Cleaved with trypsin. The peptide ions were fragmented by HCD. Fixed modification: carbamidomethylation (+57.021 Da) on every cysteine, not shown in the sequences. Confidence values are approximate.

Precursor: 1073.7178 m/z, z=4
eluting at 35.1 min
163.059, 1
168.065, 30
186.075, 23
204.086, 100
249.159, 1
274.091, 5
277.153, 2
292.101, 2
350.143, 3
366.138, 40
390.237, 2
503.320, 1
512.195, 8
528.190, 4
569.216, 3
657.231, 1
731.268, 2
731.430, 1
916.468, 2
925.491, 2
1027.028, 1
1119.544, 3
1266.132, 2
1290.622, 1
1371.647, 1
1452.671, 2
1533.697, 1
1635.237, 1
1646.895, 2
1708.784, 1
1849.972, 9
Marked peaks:
916.468: y9
277.153: b2 +YI
390.237: b3 +I
503.320: b4 +I
731.430: b6 +LD
249.159: a2
168.065: ox HexNAc-2H2O
186.075: ox HexNAc-H2O
204.086: ox HexNAc
366.138: ox HexHexNAc
512.195: ox HexHexNAcFuc
528.190: ox Hex2HexNAc
925.491: Y1++
1027.028: Y2++
1646.895: Y0
1849.972: Y1
Best candidate: YIIILDPAISGNETK carrying about 2645 Da of N-glycan of unsettled composition (confidence 0.90)
Neutral mass: 4290.842 Da